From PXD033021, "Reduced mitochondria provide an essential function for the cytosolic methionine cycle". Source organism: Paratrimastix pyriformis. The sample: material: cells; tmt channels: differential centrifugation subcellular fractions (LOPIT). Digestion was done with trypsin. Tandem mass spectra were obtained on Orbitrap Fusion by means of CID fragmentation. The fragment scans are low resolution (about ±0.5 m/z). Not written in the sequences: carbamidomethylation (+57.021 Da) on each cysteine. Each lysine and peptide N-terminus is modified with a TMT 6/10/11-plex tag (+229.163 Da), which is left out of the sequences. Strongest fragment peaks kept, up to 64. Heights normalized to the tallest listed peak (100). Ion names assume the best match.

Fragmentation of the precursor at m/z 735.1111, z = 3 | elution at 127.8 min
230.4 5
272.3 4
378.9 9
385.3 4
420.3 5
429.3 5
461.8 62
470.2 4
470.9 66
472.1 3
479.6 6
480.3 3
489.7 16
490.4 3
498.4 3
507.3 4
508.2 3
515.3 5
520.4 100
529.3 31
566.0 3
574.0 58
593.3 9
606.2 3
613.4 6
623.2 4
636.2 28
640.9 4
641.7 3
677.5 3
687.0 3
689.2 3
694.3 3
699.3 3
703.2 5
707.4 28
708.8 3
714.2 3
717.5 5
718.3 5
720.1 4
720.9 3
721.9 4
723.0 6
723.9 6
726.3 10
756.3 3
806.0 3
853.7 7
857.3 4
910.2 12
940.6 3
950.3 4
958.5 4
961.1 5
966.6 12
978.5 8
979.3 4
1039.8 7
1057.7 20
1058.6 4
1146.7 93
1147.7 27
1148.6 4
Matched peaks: y2 +PR 272.3, y3 +L 385.3, y4 +L 498.4, y9 978.5, y9^2 489.7, y11 +PA 1146.7, y11^2 574.0, y15^2 806.0, b3 +HIL 593.3, b4 +Y 756.3, b4^2 378.9, b6 +TT 958.5, b7 +V 1057.7, b7^2 529.3, b9^2 +PA 613.4, b16^2 966.6, b6-18 940.6, b15^2 or y17-18^2 910.2, y9 isotope 979.3, b7 isotope 1058.6, y11 isotope 1147.7
Proposed peptide: HILYTTVPAPLQAALLPR
Chance of being right: 99%
Chemical formula: C101[13C]4H172N25[15N]O25
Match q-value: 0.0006
From protein: Aminoacyl tRNA synthase complex-interacting multifunctional protein 1 (PAPYR_3929, A0ABQ8UN33)
Order taken from the database: H1-L3, P8-A9, P10-A14, P17-R18